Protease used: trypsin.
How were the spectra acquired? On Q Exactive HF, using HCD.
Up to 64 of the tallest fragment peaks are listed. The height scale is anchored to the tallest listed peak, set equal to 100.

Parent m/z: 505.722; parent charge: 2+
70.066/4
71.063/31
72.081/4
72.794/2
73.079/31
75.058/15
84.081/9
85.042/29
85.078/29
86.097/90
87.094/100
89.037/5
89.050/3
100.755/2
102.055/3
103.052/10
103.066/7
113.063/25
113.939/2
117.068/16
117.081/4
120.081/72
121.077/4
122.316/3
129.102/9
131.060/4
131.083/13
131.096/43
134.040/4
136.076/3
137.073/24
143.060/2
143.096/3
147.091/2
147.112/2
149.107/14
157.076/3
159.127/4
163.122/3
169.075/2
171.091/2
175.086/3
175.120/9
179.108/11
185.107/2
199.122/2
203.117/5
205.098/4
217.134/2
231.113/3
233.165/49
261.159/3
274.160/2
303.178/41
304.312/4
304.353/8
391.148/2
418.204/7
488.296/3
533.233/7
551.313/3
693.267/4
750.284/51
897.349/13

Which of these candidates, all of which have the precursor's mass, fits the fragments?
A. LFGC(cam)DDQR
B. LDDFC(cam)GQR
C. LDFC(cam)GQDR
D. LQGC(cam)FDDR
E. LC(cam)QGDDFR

LFGC(cam)DDQR, choice A.

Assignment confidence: firm, 99%
Fragment assignments: 86.097: immonium L/I, 120.081: immonium F, 175.120: y1, 233.165: a2, 261.159: b2, 303.178: y2, 418.204: y3, 533.233: y4, 693.267: y5, 750.284: y6, 897.349: y7